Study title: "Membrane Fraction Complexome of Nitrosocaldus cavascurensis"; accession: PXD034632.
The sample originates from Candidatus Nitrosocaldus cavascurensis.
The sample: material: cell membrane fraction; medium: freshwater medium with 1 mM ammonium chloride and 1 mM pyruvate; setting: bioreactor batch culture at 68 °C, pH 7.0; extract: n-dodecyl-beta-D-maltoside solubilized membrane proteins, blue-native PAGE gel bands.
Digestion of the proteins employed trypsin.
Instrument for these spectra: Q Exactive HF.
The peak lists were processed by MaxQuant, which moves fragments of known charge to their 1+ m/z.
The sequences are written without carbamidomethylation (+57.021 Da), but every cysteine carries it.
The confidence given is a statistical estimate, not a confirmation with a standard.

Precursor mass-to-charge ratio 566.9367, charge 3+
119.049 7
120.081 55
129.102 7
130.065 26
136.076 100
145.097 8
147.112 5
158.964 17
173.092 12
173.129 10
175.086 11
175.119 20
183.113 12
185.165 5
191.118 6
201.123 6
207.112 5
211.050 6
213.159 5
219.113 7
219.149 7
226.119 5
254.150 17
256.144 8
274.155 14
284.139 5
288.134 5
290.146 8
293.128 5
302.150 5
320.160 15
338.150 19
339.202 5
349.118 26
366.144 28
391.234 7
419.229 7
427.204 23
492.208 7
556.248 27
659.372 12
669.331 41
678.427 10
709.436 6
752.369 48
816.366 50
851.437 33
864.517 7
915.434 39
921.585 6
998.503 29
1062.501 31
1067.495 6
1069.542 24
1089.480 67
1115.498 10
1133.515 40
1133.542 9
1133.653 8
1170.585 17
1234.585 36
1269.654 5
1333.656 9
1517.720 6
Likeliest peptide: YW(+15.99)VTAFVM(+15.99)LEHDR
Certainty: medium, 75%
Other contenders: something else (very low, 25%)
Peak labels:
imm. F	120.081
imm. Y	136.076
int TA-28	145.097
int TA	173.092
int VT-28	173.129
y1	175.119
int VT-18	183.113
int AF-28	191.118
int VT	201.123
int AF	219.113
int W(+15.99)V-28	274.155
y2	290.146
int W(+15.99)V	302.150
int TAF	320.160
a2	338.150
b2	366.144
int VTAF	419.229
y3	427.204
y4	556.248
y5	669.331
y6-64	752.369
y6	816.366
y7-64	851.437
y7	915.434
y8-64	998.503
y8	1062.501
y9-64	1069.542
y9	1133.542
y10-64	1170.585
y10	1234.585
y11-64	1269.654
y11	1333.656
y12-18	1517.720